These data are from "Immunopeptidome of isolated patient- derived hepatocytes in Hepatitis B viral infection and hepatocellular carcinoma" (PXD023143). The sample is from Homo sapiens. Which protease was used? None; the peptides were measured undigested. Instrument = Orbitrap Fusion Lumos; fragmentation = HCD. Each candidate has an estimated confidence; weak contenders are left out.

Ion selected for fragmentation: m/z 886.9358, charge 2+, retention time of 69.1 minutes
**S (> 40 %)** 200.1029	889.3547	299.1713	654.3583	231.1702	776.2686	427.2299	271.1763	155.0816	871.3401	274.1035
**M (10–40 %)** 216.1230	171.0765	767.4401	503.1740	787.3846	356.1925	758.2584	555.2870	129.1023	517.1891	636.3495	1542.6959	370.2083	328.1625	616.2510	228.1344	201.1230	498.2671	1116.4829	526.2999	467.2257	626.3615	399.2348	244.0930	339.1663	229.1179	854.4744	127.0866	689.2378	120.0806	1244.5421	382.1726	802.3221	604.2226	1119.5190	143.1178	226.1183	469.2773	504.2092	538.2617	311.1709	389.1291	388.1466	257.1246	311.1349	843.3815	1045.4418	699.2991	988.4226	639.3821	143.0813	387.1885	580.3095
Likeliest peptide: GAAVQAGVLSGDQDTGDLV, almost certain
PTMs: none
Elemental formula: C73H121N21O30
Theoretical neutral mass: 1771.8588 Da
Protein match: Endoplasmic reticulum chaperone BiP (HSPA5, P11021)
Protein's organism: Homo sapiens
What each peak is:
200.10 → b3
299.17 → b4
654.36 → b8
231.17 → y2
427.23 → b5
271.18 → a4
274.10 → int DTG
767.44 → b9
356.19 → int VQAG
555.29 → b7
636.35 → b8-18
1542.70 → b17
370.21 → int AAVQ
228.13 → int AGV
498.27 → b6
626.36 → a8
399.23 → a5
854.47 → b10
1119.52 → y11
538.26 → b7-17
389.13 → int DTGD
388.15 → int SGDQ
257.12 → int QAG
988.42 → y10-18
387.19 → int TGDL